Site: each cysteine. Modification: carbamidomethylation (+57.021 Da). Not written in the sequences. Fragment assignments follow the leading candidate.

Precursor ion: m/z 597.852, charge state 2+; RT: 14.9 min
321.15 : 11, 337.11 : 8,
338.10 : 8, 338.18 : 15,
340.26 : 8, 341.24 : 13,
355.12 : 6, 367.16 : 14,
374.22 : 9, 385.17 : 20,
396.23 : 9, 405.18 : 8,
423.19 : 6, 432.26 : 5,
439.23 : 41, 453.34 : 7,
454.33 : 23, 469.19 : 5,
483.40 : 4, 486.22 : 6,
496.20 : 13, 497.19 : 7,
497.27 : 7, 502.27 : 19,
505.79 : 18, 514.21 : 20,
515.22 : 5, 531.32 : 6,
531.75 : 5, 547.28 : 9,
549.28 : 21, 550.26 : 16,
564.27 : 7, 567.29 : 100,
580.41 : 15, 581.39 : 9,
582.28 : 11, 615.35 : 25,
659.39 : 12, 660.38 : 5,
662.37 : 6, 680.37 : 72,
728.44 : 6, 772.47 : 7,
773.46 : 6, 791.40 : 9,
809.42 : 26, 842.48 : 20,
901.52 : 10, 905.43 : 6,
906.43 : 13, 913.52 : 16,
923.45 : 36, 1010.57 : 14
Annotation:
y3 +AQR 374.22
y4 +Q 502.27
y5 +L 615.35
y6 +L 728.44
y7 +N 842.48
y8 +A 913.52
y9 +P 1010.57
y9++ 505.79
y9-NH3++ 497.27
Best candidate: ALPANLLQAQR (0.99)
Modifications: none
Calculated mass: 1193.6881 Da
Share of listed intensity explained: 17%
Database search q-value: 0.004

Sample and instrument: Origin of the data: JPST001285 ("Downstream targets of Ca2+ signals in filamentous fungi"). Conditions of this sample: organism: Aspergillus nidulans. Enzyme: trypsin. The peptide ions were fragmented by HCD; the mass spectrometer was Q Exactive.